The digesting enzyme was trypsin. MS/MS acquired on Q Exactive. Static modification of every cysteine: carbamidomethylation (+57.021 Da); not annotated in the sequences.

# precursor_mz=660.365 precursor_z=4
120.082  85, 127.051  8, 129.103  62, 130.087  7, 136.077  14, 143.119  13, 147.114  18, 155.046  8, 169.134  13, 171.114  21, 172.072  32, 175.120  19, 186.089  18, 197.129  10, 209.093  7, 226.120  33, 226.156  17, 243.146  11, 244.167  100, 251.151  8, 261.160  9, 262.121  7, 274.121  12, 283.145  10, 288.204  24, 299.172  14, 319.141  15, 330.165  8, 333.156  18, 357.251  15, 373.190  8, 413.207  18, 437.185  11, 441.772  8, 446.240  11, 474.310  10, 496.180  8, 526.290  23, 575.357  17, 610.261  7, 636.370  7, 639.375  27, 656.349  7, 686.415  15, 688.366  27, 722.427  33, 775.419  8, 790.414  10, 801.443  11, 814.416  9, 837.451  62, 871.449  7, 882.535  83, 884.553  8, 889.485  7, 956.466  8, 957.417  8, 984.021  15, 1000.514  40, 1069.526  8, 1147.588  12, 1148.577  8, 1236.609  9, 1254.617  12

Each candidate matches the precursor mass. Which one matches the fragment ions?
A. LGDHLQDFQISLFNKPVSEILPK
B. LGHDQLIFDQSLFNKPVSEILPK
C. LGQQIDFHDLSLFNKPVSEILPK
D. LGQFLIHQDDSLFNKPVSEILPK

Option D.

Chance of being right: 0.99
Explained peaks:
y2 244.167
imm(F) 120.082
y8 882.535
y1-H2O 129.103
int(PVSEIL) 639.375
int(PVSEI) 526.290
b2 171.114
int(PVSE) 413.207
int(GQF) 333.156
y1 147.114
y2-H2O 226.156
y17++ 984.021
y6 686.415
y3 357.251
b3 299.172
a2 143.119
b11 1254.617
b4 446.240
b11-H2O 1236.609
y8++ 441.772
int(SEI) 330.165
int(HQDD) 496.180
y1-NH3 130.087
y17+++ 656.349
y11++ 636.370